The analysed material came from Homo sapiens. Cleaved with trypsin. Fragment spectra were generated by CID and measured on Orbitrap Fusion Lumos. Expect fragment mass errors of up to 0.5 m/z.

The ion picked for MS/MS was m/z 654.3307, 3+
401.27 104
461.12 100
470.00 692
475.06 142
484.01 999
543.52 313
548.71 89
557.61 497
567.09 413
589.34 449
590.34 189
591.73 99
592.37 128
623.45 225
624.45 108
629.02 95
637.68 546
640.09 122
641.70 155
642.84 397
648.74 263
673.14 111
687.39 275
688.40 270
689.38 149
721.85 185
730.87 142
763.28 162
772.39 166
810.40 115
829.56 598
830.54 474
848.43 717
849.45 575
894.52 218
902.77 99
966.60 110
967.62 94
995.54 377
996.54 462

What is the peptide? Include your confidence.
[TMT6plex]-ITVGNDHFC[Carbamidomethyl]VSTPER
Certainty: secure, 99%
Other possibilities: n/a

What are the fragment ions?
401.27 is y3, 589.34 is y5, 688.40 is y6, 848.43 is y7, 995.54 is y8, 567.09 is y9^2+, 543.52 is b3, 966.60 is b7, 484.01 is b7^2+, 557.61 is b8^2+, 637.68 is b9^2+, 829.56 is b6 or b13^2+, 590.34 is y5 isotope, 689.38 is y6 isotope

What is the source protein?
Zinc finger protein 318 (ZNF318, Q5VUA4), residues 150 to 164.

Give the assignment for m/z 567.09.
m/z 567.09 corresponds to y9^2+, i.e. the last 9 residues (HFCVSTPER), charge 2+.

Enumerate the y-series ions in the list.
y3, y5, y6, y7, y8 and y9.

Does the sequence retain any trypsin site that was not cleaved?
No missed cleavages.